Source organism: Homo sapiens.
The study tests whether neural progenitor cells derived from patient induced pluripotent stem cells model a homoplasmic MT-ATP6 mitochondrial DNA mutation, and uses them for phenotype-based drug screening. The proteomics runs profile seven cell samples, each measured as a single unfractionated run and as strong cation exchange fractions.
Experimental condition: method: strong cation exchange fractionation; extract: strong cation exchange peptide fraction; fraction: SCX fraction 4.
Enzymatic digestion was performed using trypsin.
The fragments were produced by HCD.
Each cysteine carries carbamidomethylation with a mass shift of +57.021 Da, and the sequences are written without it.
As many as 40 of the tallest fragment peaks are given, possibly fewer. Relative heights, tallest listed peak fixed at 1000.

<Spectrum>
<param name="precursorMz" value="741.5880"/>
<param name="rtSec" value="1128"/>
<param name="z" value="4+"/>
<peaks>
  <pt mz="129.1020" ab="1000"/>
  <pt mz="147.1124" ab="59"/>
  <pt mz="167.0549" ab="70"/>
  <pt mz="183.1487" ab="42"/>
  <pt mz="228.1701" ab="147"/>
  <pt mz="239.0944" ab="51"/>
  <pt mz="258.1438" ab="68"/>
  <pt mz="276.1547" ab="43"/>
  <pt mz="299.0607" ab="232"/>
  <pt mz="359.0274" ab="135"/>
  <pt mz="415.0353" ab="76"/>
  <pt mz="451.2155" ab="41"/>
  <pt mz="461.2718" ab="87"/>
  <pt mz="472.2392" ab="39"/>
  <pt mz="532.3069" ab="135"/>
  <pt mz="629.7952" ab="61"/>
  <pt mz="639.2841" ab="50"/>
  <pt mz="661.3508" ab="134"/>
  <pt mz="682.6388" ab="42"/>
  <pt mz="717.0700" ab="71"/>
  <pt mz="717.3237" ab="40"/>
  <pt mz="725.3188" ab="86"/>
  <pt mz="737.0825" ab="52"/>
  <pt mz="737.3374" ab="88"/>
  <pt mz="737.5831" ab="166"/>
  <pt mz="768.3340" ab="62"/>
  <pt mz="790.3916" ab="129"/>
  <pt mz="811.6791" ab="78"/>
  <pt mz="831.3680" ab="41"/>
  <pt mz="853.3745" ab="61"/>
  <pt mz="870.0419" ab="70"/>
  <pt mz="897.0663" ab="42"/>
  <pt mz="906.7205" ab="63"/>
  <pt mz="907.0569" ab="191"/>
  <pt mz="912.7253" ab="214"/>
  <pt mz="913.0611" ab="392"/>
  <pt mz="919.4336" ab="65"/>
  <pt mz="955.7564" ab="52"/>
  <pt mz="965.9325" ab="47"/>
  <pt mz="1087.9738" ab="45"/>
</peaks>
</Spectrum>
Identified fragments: 147.1124 (y1 +K); 276.1547 (y2 +E); 461.2718 (y4 +GK); 532.3069 (y5 +A); 661.3508 (y6 +E); 790.3916 (y7 +E); 919.4336 (y8 +E); 853.3745 (y16(2+)); 831.3680 (y22(3+)); 912.7253 (y24(3+) +ED); 228.1701 (b2 +VK); 472.2392 (b4 +ED); 629.7952 (b10(2+)); 965.9325 (b17(2+)); 725.3188 (b19(3+) +NE); 768.3340 (b20(3+) +E); 129.1020 (y1-18); 258.1438 (y2-18); 451.2155 (y8-18(2+)); 737.0825 (p-18(4+)); 737.3374 (p-17(4+)); 737.5831 (p-17(4+) iso1); 913.0611 (y24(3+) iso1)
Peptide call: VKEDEKEREDGKEDEGGNEEEAGKEK (highly likely)
Modified residues: none | Molecular formula: C118H191N35O54 | Monoisotopic mass: 2962.3276 Da | Precursor mass error: -1.6 ppm | Protein: High mobility group nucleosome-binding domain-containing protein 5 (HMGN5, P82970) | Protein positions: 228-253 | Protein's organism: Homo sapiens